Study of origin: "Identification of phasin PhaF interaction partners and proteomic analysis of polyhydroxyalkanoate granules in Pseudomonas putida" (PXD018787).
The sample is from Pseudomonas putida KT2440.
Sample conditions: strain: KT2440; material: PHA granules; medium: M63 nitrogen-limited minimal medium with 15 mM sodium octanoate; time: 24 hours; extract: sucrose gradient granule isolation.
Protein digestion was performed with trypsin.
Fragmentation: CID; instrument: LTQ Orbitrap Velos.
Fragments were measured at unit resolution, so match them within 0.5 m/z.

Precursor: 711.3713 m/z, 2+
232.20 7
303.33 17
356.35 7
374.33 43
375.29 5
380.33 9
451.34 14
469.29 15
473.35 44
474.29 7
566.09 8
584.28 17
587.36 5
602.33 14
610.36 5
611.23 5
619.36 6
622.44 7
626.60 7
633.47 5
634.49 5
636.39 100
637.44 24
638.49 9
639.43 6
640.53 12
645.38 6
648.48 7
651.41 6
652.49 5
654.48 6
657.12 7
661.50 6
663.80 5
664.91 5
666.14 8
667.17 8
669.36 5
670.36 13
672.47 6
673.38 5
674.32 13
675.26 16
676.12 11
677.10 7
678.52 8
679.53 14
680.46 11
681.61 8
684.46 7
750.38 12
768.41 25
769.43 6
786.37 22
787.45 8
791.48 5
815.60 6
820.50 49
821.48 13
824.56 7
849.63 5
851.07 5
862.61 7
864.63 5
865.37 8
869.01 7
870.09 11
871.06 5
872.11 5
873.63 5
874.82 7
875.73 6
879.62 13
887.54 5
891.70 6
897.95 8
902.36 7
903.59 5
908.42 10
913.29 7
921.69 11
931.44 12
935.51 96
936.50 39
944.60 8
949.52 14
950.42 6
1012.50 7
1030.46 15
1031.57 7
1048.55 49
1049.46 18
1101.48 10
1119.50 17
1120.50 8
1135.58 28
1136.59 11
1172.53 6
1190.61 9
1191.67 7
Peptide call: AGSASLDLAYVAAGR
Estimated confidence: firm, 99%
Mods: none | Elemental formula: C61H100N18O21 | Theoretical neutral mass: 1420.7310 Da | Error: -2.1 ppm | Explained intensity: 58% | Cleavages seen: 8 of 14 | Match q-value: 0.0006 | Source protein: Inositol-1-monophosphatase (suhB, Q88PL2) | Species: Pseudomonas putida | Measured neutral mass: 1420.728 Da | Order not fixed by the main ion series: A1-A4, S5-L6, L8-A9, G14-R15
Peak labels:
| m/z | ion |
|---|---|
| 232.20 | y(2) |
| 303.33 | y(3) |
| 374.33 | y(4) |
| 473.35 | y(5) |
| 636.39 | y(6) |
| 820.50 | y(8) |
| 935.51 | y(9) |
| 1135.58 | y(11) |
| 602.33 | b(7) |
| 786.37 | b(9) |
| 949.52 | b(10) |
| 1119.50 | b(12) |
| 1190.61 | b(13) |
| 619.36 | y(6)-NH3 |
| 469.29 | b(6)-H2O |
| 584.28 | b(7)-H2O |
| 768.41 | b(9)-H2O |
| 931.44 | b(10)-H2O |
| 1030.46 | b(11)-H2O |
| 1172.53 | b(13)-H2O |
| 1048.55 | y(10) or b(11) |
| 375.29 | y(4) isotope |
| 474.29 | y(5) isotope |
| 637.44 | y(6) isotope |
| 769.43 | b(9)-H2O isotope |
| 787.45 | b(9) isotope |
| 821.48 | y(8) isotope |
| 936.50 | y(9) isotope |
| 950.42 | b(10) isotope |
| 1120.50 | b(12) isotope |
| 1136.59 | y(11) isotope |
| 1191.67 | b(13) isotope |